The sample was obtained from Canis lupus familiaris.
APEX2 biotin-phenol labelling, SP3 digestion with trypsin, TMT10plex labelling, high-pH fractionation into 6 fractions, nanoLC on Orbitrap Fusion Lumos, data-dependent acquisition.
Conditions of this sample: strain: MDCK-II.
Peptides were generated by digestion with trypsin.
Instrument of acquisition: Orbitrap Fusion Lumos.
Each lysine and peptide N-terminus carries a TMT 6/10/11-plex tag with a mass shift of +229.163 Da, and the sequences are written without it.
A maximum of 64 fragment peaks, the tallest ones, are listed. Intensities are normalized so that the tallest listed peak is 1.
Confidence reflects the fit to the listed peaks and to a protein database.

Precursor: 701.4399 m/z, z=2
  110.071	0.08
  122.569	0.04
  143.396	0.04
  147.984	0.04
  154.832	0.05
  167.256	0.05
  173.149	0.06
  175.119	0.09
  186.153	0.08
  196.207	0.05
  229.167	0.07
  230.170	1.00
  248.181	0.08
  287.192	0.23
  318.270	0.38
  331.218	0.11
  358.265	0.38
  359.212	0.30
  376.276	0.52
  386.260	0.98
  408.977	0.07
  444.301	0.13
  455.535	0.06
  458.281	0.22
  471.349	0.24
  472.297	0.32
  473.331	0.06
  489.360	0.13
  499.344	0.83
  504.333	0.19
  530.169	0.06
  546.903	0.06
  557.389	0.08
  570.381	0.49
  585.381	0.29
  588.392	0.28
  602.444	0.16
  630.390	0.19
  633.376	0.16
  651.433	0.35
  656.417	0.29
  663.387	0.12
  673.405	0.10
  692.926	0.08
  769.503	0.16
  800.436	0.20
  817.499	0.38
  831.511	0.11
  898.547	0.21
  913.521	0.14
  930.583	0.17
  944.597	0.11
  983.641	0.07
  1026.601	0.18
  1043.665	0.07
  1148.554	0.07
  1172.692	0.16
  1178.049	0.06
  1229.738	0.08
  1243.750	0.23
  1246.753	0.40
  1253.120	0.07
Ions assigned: y1 376.276, y2 504.333, y3 633.376, y5 817.499, y6 930.583, y7 1043.665, b1 359.212, b2 472.297, b3 585.381, b4 656.417, b5 769.503, b6 898.547, b7 1026.601, y1-H2O 358.265, a1 331.218, a2 444.301, a3 557.389, precursor-NH3++ 692.926, whole tag 230.170
Best hit: ELLALEQK (99%)
Molecular formula: C58[13C]8H114N12[15N]2O18
Theoretical neutral mass: 1400.8645 Da
Mass error: +0.6 ppm
Bond coverage: 7 of 7
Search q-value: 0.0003
Precursor neutral mass: 1400.865 Da
Order not shown by the fragments: none